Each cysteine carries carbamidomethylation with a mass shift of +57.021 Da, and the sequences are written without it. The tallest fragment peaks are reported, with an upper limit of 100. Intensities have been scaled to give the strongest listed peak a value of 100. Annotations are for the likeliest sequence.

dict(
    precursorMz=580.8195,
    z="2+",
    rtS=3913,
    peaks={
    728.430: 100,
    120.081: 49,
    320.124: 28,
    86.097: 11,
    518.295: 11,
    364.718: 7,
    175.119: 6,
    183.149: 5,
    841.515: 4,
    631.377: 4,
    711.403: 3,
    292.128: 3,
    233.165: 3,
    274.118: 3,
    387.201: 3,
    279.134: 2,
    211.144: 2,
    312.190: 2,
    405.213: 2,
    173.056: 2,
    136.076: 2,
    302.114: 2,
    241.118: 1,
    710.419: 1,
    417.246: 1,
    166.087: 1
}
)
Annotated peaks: y1 +R at 175.119 | y3 +IE at 417.246 | y4 +T at 518.295 | y5 +I at 631.377 | y6 +P at 728.430 | y6(2+) at 364.718 | y7 +L at 841.515 | b2 +GN(+0.98) at 173.056 | b3 +F at 320.124 | y6-H2O at 710.419 | y6-NH3 at 711.403 | b3-H2O at 302.114 | a3 at 292.128 | LP-CO internal at 183.149 | LP internal at 211.144 | PIT internal at 312.190 | immonium L/I at 86.097 | immonium F at 120.081
Sequence: GN(+0.98)FLPITIER (confidence 98%)
Share of listed intensity explained: 93%; Backbone bonds with an ion: 7 of 9; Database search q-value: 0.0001; Organism: Sordaria macrospora; Neutral mass: 1159.624 Da; Order not shown by the fragments: G1-N2, I8-E9

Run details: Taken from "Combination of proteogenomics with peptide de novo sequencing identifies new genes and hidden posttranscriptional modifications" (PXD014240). Derived from Sordaria macrospora. The sample: strain: R19027 (wild type); genotype: wild type; genome: PRJNA391581; material: mycelium; time: 7 days; medium: BMM liquid medium; method: trypsin digestion, pH 8. The proteins were cleaved with trypsin.